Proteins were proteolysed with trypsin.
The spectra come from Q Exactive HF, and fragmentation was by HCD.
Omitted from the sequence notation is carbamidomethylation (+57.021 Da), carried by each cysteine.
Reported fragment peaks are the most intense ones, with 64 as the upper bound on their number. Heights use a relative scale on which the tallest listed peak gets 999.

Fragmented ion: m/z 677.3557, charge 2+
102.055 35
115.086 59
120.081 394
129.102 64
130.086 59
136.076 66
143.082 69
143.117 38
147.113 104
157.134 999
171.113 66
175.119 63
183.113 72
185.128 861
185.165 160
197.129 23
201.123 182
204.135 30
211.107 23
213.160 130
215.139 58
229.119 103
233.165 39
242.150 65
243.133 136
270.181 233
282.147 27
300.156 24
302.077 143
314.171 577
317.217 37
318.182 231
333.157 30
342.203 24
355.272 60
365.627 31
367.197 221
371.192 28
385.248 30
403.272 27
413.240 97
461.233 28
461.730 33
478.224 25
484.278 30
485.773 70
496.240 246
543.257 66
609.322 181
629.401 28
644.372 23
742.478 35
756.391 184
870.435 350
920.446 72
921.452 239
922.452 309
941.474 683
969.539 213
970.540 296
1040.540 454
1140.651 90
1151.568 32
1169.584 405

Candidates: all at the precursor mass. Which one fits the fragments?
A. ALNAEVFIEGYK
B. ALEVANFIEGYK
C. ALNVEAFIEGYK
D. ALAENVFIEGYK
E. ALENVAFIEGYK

Answer: B, ALEVANFIEGYK.

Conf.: 0.99
Fragment ions:
* 102.055 = immonium E
* 120.081 = immonium F
* 129.102 = y1-H2O
* 130.086 = y1-NH3
* 136.076 = immonium Y
* 143.117 = internal VA-CO
* 147.113 = y1
* 157.134 = a2
* 171.113 = internal VA
* 185.128 = b2
* 201.123 = internal EV-CO
* 211.107 = internal EV-H2O
* 215.139 = internal LE-CO
* 229.119 = internal EV
* 243.133 = internal LE
* 282.147 = internal EVA-H2O
* 300.156 = internal EVA
* 314.171 = b3
* 333.157 = internal ANF
* 342.203 = internal LEV
* 367.197 = y3
* 385.248 = a4
* 413.240 = b4
* 484.278 = b5
* 496.240 = y4
* 609.322 = y5
* 756.391 = y6
* 870.435 = y7
* 941.474 = y8
* 1040.540 = y9
* 1151.568 = y10-H2O
* 1169.584 = y10